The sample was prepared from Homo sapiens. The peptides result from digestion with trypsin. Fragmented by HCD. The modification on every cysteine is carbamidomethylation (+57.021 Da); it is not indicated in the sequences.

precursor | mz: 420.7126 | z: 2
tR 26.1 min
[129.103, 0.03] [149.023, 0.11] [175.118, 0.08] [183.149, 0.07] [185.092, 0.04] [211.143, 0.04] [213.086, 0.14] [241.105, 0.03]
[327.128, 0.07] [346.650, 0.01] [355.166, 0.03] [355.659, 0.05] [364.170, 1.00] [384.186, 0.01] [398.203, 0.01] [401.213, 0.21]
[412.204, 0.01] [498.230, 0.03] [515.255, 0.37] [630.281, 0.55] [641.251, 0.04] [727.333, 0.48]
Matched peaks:
364.17 y6++
630.28 y5+
727.33 y6+
515.26 y4+
401.21 y3+
213.09 int. PD
175.12 y1+
327.13 int. PDN
183.15 a2+
355.66 y6-NH3++
211.14 b2+
185.09 int. PD-CO
498.23 y4-NH3+
355.17 y6-H2O++
384.19 y3-NH3+
Proposed peptides:
1. LPDNPER | 0.99
Mass error: -3.7 ppm; Bonds covered: 5 of 6; Precursor neutral mass: 839.411 Da; Order taken from the database: P5-E6